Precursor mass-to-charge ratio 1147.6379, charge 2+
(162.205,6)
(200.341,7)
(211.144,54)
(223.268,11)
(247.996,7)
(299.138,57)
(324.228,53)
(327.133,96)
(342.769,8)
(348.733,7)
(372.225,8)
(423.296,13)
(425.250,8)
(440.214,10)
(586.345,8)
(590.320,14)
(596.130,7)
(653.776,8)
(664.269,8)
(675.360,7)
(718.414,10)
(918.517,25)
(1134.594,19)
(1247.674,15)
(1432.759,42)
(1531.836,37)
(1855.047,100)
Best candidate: YYIPLIVNAISESIKIDSQK
P(correct): 90%
Alternatives: none found
PTMs: none
Elemental formula: C106H172N24O32
Theoretical neutral mass: 2293.2569 Da
Precursor error: +1.9 ppm
Protein: Type 2 DNA topoisomerase 6 subunit B (top6B, A0A060HNR0)
Neutral mass: 2293.261 Da
Interpreted peaks: 1855.05 is y17; 327.13 is b2; 299.14 is a2; 211.14 is internal IP; 324.23 is internal IPL; 1432.76 is y13; 1531.84 is y14; 918.52 is y8; 1134.59 is y10; 1247.67 is y11; 590.32 is y5; 423.30 is internal PLIV; 440.21 is b3; 718.41 is y6

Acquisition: The sample analysed here came from Nitrososphaera viennensis EN76. Sample conditions: strain: EN76; material: cells; treatment: copper limitation (TETA chelator); time: 13 days; extract: TRIzol protein extract. The proteins underwent trypsin digestion. Measured on Q Exactive Plus. The software merged each recognised isotope cluster into one peak at charge 1.